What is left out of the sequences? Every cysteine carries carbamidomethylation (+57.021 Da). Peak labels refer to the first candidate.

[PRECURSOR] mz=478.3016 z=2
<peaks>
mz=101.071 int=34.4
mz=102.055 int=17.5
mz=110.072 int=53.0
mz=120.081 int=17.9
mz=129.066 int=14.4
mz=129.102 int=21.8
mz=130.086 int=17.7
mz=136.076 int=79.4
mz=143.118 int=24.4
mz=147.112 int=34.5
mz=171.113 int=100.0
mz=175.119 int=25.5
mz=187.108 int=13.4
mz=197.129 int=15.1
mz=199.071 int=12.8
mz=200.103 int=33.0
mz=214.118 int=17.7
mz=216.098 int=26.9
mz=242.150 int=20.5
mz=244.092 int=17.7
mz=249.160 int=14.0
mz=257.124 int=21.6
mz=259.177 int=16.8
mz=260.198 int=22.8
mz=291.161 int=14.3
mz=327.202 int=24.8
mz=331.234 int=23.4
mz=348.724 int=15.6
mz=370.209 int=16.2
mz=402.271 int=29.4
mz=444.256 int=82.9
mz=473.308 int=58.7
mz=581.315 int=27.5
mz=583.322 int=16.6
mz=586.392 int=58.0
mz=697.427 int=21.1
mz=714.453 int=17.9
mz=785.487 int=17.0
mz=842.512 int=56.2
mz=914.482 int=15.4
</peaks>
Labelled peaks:
171.113 b2
473.308 y5
586.392 y6
842.512 y9
147.112 y1
101.071 imm Q
200.103 AQ internal
402.271 y4
327.202 IAAA internal
143.118 a2
331.234 y3
260.198 y2
129.102 y1-H2O
257.124 GAQ internal
697.427 y7-NH3
242.150 b3
714.453 y7
214.118 AAA internal
130.086 y1-NH3
785.487 y8
370.209 b4
129.066 GA internal
Peptide: LGAQIAAALK, confident
Mods: none | Chemical formula: C43H78N12O12 | Calculated mass: 954.5862 Da | Mass error: +2.5 ppm | Share of listed intensity explained: 59% | Bond coverage: 9 of 9 | Protein: Central pair complex 1 (CPC1, Q6J4H1) | Order not shown by the fragments: none

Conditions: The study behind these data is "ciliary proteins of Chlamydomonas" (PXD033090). The origin of the sample is Chlamydomonas reinhardtii. Experimental condition: strain: 21gr (CC-1690, mt+); genotype: wild type; material: cilia. Proteolytic enzyme: trypsin. Instrument: Q Exactive HF; fragmentation: HCD.